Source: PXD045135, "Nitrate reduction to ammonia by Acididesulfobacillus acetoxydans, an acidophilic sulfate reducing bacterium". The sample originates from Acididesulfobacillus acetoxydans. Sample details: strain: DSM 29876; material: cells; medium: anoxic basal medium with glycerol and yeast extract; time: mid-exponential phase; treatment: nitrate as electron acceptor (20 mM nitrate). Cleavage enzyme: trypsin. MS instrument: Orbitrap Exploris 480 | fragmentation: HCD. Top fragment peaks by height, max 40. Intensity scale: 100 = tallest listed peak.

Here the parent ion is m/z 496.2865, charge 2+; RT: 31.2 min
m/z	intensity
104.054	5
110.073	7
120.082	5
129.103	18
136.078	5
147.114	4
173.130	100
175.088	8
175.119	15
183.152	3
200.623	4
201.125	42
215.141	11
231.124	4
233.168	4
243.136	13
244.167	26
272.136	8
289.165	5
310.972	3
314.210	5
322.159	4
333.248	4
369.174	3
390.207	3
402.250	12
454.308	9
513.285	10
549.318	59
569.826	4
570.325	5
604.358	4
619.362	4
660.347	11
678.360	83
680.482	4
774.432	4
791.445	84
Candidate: SLLEFINR
Match probability: 99%
Calculated monoisotopic mass: 990.5498 Da
Matched intensity: 76%
Bond coverage: 6 of 7
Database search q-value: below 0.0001
From protein: Cell division topological specificity factor (minE, A0A8S0WDP8)
Residues: 2-9
Protein's organism: Acididesulfobacillus acetoxydans
Peak annotations: 120.082 is Imm-F; 173.130 is a2; 175.119 is y1; 201.125 is b2; 215.141 is internal LE-CO; 243.136 is internal LE; 272.136 is y2-NH3; 289.165 is y2; 314.210 is b3; 390.207 is internal LEF; 402.250 is y3; 549.318 is y4; 660.347 is y5-H2O; 678.360 is y5; 791.445 is y6